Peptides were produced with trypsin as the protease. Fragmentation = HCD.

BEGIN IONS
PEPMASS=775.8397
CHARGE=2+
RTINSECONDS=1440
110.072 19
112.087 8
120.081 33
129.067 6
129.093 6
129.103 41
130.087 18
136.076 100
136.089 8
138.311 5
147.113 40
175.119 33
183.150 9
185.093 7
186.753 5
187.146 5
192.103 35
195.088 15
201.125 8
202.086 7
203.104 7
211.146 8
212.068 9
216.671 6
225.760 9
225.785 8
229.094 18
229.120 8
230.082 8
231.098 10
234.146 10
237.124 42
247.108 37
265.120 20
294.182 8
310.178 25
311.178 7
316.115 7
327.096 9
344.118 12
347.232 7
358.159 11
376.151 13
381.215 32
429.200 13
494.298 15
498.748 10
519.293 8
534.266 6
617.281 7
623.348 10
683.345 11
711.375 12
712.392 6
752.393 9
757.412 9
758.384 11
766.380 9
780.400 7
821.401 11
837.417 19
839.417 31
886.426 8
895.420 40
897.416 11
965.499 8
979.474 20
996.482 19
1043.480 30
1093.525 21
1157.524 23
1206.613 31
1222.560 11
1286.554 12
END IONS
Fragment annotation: 129.103 (y1-H2O), 130.087 (y1-NH3), 136.076 (imm(Y)), 147.113 (y1), 237.124 (a2), 247.108 (b2-H2O), 265.120 (b2), 310.178 (y2), 376.151 (b3-H2O), 381.215 (y3), 494.298 (y4), 623.348 (y5), 752.393 (y6), 821.401 (y7-H2O), 839.417 (y7), 979.474 (y9-CH4SO), 1043.480 (y9), 1093.525 (y10-CH4SO), 1157.524 (y10), 1222.560 (y11-CH4SO), 1286.554 (y11)
Peptide: YTENGM[+15.9949]SEELAYK
Match probability: 99%
Elemental formula: C66H99N15O26S; Theoretical neutral mass: 1549.6606 Da; Mass error: +2.7 ppm; Bonds covered: 10 of 12; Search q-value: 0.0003; Stretches of unproven order: Y1-T2, G5-M6